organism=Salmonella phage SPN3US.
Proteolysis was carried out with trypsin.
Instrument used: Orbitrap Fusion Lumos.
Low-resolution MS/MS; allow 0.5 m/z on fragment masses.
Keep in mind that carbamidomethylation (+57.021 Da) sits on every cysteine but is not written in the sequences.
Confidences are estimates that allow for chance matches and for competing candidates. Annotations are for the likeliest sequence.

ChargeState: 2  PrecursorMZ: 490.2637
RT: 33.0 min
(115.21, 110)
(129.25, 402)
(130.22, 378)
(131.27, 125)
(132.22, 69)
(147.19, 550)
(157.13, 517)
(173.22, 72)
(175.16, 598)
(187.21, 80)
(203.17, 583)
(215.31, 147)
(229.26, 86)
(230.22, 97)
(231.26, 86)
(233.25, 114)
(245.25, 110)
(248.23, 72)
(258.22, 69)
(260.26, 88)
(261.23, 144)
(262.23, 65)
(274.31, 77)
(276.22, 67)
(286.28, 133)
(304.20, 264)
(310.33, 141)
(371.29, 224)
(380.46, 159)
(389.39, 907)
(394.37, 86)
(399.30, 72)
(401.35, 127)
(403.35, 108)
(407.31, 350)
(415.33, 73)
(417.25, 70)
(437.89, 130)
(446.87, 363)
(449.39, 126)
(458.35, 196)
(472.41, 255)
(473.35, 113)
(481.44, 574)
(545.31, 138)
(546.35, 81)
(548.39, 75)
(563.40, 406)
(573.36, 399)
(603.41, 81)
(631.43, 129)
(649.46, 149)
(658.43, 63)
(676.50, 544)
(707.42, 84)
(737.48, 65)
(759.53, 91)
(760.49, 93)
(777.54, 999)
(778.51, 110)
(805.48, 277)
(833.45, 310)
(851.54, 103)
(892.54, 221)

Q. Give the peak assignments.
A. 147.19 [y1], 310.33 [y2], 407.31 [y3], 563.40 [y4], 676.50 [y5], 777.54 [y6], 389.39 [y6(2+)], 892.54 [y7], 446.87 [y7(2+)], 203.17 [b2], 304.20 [b3], 417.25 [b4], 573.36 [b5], 833.45 [b7], 129.25 [y1-H2O], 658.43 [y5-H2O], 759.53 [y6-H2O], 760.49 [y6-NH3], 399.30 [b4-H2O], 175.16 [a2], 276.22 [a3], 805.48 [a7], 481.44 [precursor-H2O(2+)], 778.51 [y6 M+1]

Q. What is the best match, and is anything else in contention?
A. SDTLRPYK 99%

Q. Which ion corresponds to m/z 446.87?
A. The ion y7(2+) accounts for m/z 446.87: the last 7 residues (DTLRPYK), charge 2+.

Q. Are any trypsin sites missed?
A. Zero.

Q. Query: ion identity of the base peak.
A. The signal at m/z 777.54 is annotated y6: the last 6 residues (TLRPYK), charge 1+.